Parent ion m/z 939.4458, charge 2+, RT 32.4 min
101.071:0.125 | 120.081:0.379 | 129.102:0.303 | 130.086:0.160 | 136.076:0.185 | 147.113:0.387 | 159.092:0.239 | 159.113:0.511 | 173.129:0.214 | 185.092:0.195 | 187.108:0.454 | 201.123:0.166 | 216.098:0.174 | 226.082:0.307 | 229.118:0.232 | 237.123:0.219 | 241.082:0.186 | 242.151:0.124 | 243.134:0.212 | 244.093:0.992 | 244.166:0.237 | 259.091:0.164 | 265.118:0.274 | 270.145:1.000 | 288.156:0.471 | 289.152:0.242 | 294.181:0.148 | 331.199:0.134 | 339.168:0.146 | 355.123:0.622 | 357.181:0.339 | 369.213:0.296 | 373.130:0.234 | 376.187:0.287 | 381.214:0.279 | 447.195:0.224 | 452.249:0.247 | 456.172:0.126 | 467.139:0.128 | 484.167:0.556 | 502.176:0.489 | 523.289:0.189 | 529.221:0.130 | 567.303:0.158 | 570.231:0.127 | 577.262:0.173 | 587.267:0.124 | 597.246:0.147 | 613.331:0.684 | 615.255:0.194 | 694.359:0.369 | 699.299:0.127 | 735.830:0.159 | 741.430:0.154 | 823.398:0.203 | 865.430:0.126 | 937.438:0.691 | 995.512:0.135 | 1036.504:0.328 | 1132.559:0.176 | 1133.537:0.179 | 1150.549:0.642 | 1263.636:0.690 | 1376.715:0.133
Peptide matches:
  EENEILNVNEGNAASFK (very high)
Molecular formula: C79H124N22O31
Theoretical neutral mass: 1876.8803 Da
Mass error: -1.7 ppm
Intensity explained: 53%
Cleavages seen: 14 of 16
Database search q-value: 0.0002
Source protein: Uncharacterized protein YFR016C (YFR016C, P43597)
Residues: 298-314
Observed mass: 1876.877 Da
Residues whose order the peaks leave open: G11-N12
Peak identities: 147.113 = y(1) +K, 294.181 = y(2) +F, 381.214 = y(3) +S, 452.249 = y(4) +A, 523.289 = y(5) +A, 694.359 = y(7) +GN, 823.398 = y(8) +E, 937.438 = y(9) +N, 1036.504 = y(10) +V, 1150.549 = y(11) +N, 1263.636 = y(12) +L, 1376.715 = y(13) +I, 259.091 = b(2) +EE, 373.130 = b(3) +N, 502.176 = b(4) +E, 615.255 = b(5) +I, 129.102 = y(1)-H2O, 130.086 = y(1)-NH3, 1133.537 = y(11)-NH3, 241.082 = b(2)-H2O, 355.123 = b(3)-H2O, 484.167 = b(4)-H2O, 597.246 = b(5)-H2O, 587.267 = a(5), 216.098 = int EN-CO, 226.082 = int EN-H2O, 243.134 = int EI, 244.093 = int EN, 120.081 = Imm-F

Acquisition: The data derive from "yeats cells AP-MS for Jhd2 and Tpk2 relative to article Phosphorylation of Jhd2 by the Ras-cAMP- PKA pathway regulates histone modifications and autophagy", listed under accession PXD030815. The sample comes from Saccharomyces cerevisiae. Sample conditions: material: affinity-purified protein complexes from cell lysate; medium: YPD rich medium; time: grown to OD600 1.0; extract: anti-FLAG or IgG bead affinity purification, on-bead trypsin digest. Protein digestion was performed with trypsin. Spectra were recorded on Q Exactive HF using HCD fragmentation.